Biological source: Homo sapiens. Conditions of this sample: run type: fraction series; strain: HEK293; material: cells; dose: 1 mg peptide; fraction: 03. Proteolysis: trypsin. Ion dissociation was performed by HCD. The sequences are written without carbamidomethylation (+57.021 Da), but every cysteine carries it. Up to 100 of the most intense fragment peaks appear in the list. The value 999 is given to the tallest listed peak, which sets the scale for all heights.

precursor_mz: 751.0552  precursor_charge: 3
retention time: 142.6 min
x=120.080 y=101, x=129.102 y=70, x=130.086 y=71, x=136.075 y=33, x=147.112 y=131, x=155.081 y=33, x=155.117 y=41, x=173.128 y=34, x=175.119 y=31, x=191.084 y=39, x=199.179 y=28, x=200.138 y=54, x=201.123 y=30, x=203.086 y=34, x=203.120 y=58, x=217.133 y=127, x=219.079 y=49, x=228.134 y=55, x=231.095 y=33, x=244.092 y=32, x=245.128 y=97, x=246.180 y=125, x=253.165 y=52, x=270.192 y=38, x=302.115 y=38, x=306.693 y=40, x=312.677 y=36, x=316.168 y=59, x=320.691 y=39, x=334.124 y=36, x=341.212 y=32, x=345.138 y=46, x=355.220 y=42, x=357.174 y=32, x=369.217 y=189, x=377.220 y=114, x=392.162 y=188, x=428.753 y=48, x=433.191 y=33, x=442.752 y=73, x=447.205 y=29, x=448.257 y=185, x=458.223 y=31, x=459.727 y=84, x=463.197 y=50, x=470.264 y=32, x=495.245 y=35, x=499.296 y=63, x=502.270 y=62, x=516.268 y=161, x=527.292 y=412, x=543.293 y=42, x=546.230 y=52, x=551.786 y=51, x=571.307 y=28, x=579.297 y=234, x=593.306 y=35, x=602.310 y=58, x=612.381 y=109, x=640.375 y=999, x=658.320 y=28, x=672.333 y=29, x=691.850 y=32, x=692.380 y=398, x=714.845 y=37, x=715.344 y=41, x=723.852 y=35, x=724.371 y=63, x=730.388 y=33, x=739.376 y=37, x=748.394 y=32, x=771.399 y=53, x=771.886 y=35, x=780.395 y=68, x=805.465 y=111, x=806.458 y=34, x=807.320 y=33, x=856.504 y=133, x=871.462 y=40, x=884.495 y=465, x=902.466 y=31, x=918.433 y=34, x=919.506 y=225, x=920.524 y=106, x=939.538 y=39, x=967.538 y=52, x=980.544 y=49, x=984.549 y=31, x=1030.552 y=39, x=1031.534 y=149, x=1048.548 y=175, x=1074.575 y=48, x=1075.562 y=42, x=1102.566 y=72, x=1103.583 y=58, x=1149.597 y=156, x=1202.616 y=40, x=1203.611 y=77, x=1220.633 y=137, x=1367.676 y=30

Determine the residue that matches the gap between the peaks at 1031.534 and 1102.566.
Taking the difference yields 71.032, in agreement with alanine (A), residue mass 71.037.

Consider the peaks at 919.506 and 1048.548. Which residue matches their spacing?
The peaks are 129.042 apart, matching glutamate (E) with residue mass 129.043.

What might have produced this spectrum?
IRQELPFM[Oxidation]ATENIIMAMVK - 99%

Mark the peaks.
640.375 = b5, 884.495 = b7, 527.292 = b4, 692.380 = y6, 579.297 = y5, 919.506 = y8, 369.217 = b6²⁺, 392.162 = int. PFM[Oxidation], 448.257 = y4, 1048.548 = y9, 516.268 = b8²⁺, 1149.597 = y10, 1031.534 = b8, 1220.633 = y11, 856.504 = a7, 147.112 = y1, 217.133 = int. PF-CO, 246.180 = y2, 377.220 = y3, 805.465 = y7, 612.381 = a5, 120.080 = Imm-F, 245.128 = int. PF, 1203.611 = b10, 442.752 = b7²⁺, 1102.566 = b9, 130.086 = y1-NH3, 129.102 = y1-H2O, 780.395 = b13²⁺, 499.296 = a4, 316.168 = int. IMA, 602.310 = b10²⁺, 228.134 = int. NI, 200.138 = int. NI-CO, 967.538 = b8-CH4SO, 253.165 = b2-NH3, 551.786 = b9²⁺, 463.197 = int. PFM[Oxidation]A, 219.079 = int. M[Oxidation]A, 1074.575 = a9, 345.138 = int. TEN, 715.344 = b12-NH3²⁺, 1202.616 = y11-H2O, 320.691 = b5²⁺, 191.084 = int. M[Oxidation]A-CO, 270.192 = b2, 714.845 = b12-H2O²⁺, 334.124 = int. MAM, 593.306 = b10-H2O²⁺, 771.886 = b13-NH3²⁺, 723.852 = b12²⁺, 203.086 = int. MA, 231.095 = int. TE, 433.191 = int. MAMV, 357.174 = int. ENI, 244.092 = int. EN, 458.223 = int. TENI, 1367.676 = y12, 447.205 = int. IMAM, 658.320 = b11-NH3²⁺